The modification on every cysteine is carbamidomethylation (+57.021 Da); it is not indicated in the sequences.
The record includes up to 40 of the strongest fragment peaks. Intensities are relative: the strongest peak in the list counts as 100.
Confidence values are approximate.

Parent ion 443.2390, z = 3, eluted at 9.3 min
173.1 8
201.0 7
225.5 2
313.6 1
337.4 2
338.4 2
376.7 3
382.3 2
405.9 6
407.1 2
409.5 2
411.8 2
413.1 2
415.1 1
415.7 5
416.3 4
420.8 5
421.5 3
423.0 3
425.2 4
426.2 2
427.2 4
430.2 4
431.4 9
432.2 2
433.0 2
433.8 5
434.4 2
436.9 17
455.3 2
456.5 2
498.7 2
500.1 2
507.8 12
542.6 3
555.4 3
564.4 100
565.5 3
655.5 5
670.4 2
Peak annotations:
a2	173.1
b2	201.0
b4-H2O	425.2
y3	427.2
y9++	507.8
y10++	564.4
Putative peptide: TVLETGATKHDR
Confidence: 90%
Precursor mass error: +4.5 ppm
Bonds covered: 3 of 11
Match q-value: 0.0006
From protein: Thymidylate synthase (thyA, A0A2T5IKT4)
Location: 11-22
Species: Trichococcus patagoniensis
Precursor neutral mass: 1326.695 Da
Residues whose order the peaks leave open: T1-V2, E4-K9, H10-R12

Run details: Sample species: Trichococcus patagoniensis. Sample details: strain: DSM 18806T; material: cells; treatment: growth at 30 °C; extract: French press lysate, in-gel tryptic digest; fraction: gel slice c. Peptides were generated by digestion with trypsin. Tandem mass spectra were obtained on LTQ Orbitrap by means of CID fragmentation. Low-resolution MS/MS; allow 0.5 m/z on fragment masses.